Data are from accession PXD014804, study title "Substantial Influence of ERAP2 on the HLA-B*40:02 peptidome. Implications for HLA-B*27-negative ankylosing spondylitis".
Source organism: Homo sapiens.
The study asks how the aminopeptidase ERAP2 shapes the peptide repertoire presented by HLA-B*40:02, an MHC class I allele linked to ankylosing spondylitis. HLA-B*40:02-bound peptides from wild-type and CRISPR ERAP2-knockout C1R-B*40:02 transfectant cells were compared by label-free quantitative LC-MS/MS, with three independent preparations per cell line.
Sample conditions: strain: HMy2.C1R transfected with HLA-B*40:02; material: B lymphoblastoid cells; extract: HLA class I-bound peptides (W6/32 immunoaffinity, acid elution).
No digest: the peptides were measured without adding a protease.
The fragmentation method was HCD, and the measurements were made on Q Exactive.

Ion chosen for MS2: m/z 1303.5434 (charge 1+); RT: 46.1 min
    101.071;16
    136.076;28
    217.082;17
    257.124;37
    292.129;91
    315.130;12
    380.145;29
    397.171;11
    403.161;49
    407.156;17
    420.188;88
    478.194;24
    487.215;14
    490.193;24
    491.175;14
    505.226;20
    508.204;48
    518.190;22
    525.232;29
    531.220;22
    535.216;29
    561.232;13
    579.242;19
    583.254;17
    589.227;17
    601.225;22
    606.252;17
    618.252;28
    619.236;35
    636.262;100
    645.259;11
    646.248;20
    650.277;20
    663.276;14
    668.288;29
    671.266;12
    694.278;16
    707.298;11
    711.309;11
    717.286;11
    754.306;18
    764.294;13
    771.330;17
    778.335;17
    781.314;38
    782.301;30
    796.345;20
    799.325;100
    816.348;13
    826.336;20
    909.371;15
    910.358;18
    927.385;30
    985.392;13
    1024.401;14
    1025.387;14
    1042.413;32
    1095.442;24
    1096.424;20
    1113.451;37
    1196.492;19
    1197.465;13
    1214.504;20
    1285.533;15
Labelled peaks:
m/z 101.07: immonium Q
m/z 136.08: immonium Y
m/z 217.08: b2
m/z 257.12: internal-QQ
m/z 292.13: internal-YQ
m/z 315.13: internal-QDA
m/z 380.15: b3
m/z 407.16: internal-YQD
m/z 420.19: internal-YQQ
m/z 478.19: internal-YQDA
m/z 487.22: y5-18
m/z 505.23: y5
m/z 508.20: b4
m/z 535.22: internal-QYQD
m/z 583.25: internal-YQQY
m/z 618.25: b5-18
m/z 619.24: b5-17
m/z 636.26: b5
m/z 650.28: y6-18
m/z 668.29: y6
m/z 771.33: a6
m/z 778.34: y7-18
m/z 781.31: b6-18
m/z 782.30: b6-17
m/z 796.35: y7
m/z 799.33: b6
m/z 909.37: b7-18
m/z 910.36: b7-17
m/z 927.39: b7
m/z 1024.40: b8-18
m/z 1025.39: b8-17
m/z 1042.41: b8
m/z 1095.44: b9-18
m/z 1096.42: b9-17
m/z 1113.45: b9
m/z 1196.49: b10-18
m/z 1197.47: b10-17
m/z 1214.50: b10
m/z 1285.53: parent-18
Suggested sequence: SEYQQYQDATA 99%
Mods: none; Formula: C55H78N14O23; Theoretical neutral mass: 1302.5364 Da; Matched intensity: 73%; Bonds covered: 9 of 10; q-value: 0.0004; Observed mass: 1302.536 Da